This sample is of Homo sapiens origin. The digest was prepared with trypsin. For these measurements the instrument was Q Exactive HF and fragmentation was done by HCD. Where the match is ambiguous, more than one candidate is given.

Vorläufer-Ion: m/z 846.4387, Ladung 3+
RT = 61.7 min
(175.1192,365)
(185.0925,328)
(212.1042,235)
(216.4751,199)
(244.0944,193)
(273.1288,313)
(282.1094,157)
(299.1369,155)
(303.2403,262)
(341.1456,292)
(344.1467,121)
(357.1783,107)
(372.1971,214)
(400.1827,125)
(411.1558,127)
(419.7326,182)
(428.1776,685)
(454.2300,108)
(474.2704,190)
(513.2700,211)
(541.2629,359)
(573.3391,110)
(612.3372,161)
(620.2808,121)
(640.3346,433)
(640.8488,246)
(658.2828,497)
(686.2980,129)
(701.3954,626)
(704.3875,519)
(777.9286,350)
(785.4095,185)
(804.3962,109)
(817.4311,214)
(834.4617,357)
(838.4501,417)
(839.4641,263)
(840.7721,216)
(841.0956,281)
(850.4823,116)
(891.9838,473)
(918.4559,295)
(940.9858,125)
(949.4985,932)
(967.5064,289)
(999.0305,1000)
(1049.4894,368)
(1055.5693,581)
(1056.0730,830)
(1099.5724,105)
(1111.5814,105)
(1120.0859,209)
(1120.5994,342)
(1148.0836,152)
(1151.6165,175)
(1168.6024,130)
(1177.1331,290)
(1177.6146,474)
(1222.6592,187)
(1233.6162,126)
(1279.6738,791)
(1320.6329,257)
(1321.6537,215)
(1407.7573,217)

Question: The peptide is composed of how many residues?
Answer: Peptide length = 23 residues.

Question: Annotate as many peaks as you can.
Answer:
y1: 175.1192
b2: 185.0925
int. PN: 212.1042
int. NE: 244.0944
b3-17: 282.1094
b3: 299.1369
int. PNE: 341.1456
int. DDL: 344.1467
int. NEL: 357.1783
a4: 400.1827
b4-17: 411.1558
y8(2+): 419.7326
b4: 428.1776
int. PNEL: 454.2300
y4: 474.2704
a5: 513.2700
b5: 541.2629
y5: 573.3391
a6: 612.3372
b6: 640.3346
y7: 701.3954
y13(2+): 704.3875
y14(2+): 777.9286
y22(3+): 817.4311
y15(2+): 834.4617
y8: 838.4501
precursor-17(3+): 840.7721
y16(2+): 891.9838
y17-17(2+): 940.9858
y17(2+): 949.4985
y9: 967.5064
y18(2+): 999.0305
y19(2+): 1055.5693
y19(2+) isotope: 1056.0730
y20-17(2+): 1111.5814
y20(2+): 1120.0859
y10: 1151.6165
y21-17(2+): 1168.6024
y21(2+): 1177.1331
y11: 1222.6592
y12: 1279.6738
y13: 1407.7573

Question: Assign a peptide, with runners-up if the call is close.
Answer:
* SPNELVDDLFKGAK[Propionyl]EHGAVAVER - 0.90